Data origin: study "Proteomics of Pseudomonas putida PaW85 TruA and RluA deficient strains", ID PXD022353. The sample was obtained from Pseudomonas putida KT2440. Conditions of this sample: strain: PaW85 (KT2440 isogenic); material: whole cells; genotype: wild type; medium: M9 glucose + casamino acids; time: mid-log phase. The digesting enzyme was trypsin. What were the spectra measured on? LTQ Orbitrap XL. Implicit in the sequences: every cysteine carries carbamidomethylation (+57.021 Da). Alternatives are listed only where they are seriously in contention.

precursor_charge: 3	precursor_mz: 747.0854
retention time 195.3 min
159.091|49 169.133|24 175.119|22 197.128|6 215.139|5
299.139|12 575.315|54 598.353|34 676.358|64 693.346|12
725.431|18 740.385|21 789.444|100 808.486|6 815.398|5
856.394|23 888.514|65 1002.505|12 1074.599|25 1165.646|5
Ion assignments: 175.119 (y1), 575.315 (y5), 676.358 (y6), 789.444 (y7), 888.514 (y8), 1074.599 (y9), 598.353 (b6), 808.486 (b8), 1165.646 (b12), 197.128 (internal-LT-18), 215.139 (internal-LT), 159.091 (immonium W)
Plausible peptides:
1) KVAEGLPLAGQTWVLTGTLER | 0.90
Monoisotopic mass: 2238.2372 Da
Mass error: -1.3 ppm
Explained intensity: 77%
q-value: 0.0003
Protein: DNA ligase (ligA, Q88F25)
Protein positions: 691-711
Order not fixed by the main ion series: K1-L6, P7-L8, A9-T12, G17-E20